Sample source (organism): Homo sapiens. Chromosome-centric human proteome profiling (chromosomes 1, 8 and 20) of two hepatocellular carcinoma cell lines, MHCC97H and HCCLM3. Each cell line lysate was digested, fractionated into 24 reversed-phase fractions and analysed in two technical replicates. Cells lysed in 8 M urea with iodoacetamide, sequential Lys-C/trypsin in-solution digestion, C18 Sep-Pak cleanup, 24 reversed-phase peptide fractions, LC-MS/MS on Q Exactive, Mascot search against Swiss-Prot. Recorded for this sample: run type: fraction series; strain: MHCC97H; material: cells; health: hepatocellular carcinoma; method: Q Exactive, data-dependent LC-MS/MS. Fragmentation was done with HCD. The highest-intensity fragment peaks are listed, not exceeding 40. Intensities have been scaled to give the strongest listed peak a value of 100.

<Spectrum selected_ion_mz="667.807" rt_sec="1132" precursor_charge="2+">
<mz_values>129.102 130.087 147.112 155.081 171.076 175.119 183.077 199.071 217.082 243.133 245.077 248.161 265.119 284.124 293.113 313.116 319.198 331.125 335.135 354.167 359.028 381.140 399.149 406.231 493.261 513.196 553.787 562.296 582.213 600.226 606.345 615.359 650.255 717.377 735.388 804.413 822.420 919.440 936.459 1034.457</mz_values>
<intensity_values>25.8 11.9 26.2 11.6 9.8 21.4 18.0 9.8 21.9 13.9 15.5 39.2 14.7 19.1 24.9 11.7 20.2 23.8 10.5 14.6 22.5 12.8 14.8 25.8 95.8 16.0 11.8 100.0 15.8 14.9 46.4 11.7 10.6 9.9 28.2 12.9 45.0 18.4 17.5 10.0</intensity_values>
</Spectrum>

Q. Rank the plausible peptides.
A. [Gln->pyro-Glu]-QATDNSEISSATK (near certain)

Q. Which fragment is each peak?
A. 147.112 = y1 | 248.161 = y2 | 319.198 = y3 | 406.231 = y4 | 493.261 = y5 | 606.345 = y6 | 735.388 = y7 | 822.420 = y8 | 936.459 = y9 | 183.077 = b2 | 284.124 = b3 | 399.149 = b4 | 513.196 = b5 | 600.226 = b6 | 129.102 = y1-H2O | 130.087 = y1-NH3 | 717.377 = y7-H2O | 804.413 = y8-H2O | 919.440 = y9-NH3 | 1034.457 = y10-NH3 | 381.140 = b4-H2O | 582.213 = b6-H2O | 155.081 = a2 | 199.071 = internal TD-H2O | 217.082 = internal TD | 243.133 = internal EI | 313.116 = internal TDN-H2O | 331.125 = internal TDN